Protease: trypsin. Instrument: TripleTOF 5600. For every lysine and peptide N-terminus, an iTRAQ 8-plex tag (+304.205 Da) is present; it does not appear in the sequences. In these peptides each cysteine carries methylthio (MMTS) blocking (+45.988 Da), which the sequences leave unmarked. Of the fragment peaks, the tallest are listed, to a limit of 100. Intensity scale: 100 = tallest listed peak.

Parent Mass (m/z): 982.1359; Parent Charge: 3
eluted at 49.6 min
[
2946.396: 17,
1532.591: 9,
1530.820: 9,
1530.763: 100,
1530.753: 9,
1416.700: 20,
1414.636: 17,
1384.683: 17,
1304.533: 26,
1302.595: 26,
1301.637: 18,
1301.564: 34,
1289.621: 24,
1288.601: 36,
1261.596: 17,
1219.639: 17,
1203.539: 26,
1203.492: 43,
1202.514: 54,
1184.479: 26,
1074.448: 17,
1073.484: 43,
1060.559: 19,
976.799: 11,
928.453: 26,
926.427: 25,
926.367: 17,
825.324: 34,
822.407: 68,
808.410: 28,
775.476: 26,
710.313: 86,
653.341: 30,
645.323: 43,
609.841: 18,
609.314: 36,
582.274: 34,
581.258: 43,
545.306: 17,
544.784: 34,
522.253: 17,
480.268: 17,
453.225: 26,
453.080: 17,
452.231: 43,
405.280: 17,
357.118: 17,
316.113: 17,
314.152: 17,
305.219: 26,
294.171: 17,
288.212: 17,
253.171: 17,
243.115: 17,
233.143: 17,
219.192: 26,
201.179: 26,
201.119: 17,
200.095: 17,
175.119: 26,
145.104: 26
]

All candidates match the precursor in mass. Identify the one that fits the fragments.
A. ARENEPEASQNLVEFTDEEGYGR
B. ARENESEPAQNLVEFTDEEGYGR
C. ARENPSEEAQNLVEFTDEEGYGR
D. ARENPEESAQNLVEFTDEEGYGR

Choice C (ARENPSEEAQNLVEFTDEEGYGR). Matches among the b and y ions: 12 for A, 13 for B, 15 for C and 13 for D.

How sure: 0.99
Annotated peaks: 175.119 (y1+) | 316.113 (internal EEG) | 452.231 (y4+) | 480.268 (b6++) | 544.784 (b7++) | 581.258 (y5+) | 609.314 (b8++) | 710.313 (y6+) | 822.407 (b12++) | 825.324 (y7+) | 926.367 (y8+) | 1184.479 (y10-H2O+) | 1202.514 (y10+) | 1301.564 (y11+) | 1414.636 (y12+) | 1416.700 (b10+) | 1530.753 (b11+)